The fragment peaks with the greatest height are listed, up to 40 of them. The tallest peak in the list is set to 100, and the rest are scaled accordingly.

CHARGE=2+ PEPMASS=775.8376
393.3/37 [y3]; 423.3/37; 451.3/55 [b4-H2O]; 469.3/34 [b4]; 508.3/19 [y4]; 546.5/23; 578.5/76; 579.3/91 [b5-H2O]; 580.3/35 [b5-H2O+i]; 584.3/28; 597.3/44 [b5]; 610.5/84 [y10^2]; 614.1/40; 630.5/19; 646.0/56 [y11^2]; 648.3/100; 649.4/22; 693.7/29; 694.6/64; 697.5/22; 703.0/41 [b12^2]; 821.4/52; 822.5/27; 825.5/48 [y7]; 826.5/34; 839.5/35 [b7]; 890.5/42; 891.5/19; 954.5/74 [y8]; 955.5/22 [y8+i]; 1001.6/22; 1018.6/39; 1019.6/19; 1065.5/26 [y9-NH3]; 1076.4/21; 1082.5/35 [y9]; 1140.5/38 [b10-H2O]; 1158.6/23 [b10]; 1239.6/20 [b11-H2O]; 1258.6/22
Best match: EMAHQELGM[+15.9949]DVM[+15.9949]K - very strong
Modifications: oxidation on M9 and oxidation on M12
Chemical formula: C62H103N17O23S3
Monoisotopic mass: 1549.6575 Da
Precursor mass error: +2.0 ppm
Intensity explained: 52%
From protein: Translation initiation factor IF-3 (infC, Q6MMK9)
Neutral mass: 1549.661 Da
Residues the ladder does not order: E1-M2, G8-M9, V11-M12

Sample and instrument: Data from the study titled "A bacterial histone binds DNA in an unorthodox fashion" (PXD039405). Experimental condition: organism: Bdellovibrio bacteriovorus; material: cells; extract: sucrose gradient top fraction (soluble cytosolic proteins); method: LTQ Orbitrap Velos, CID, 120 min stepped gradient. The digestion used trypsin. Precursor fragmentation: CID. Expect fragment mass errors of up to 0.5 m/z.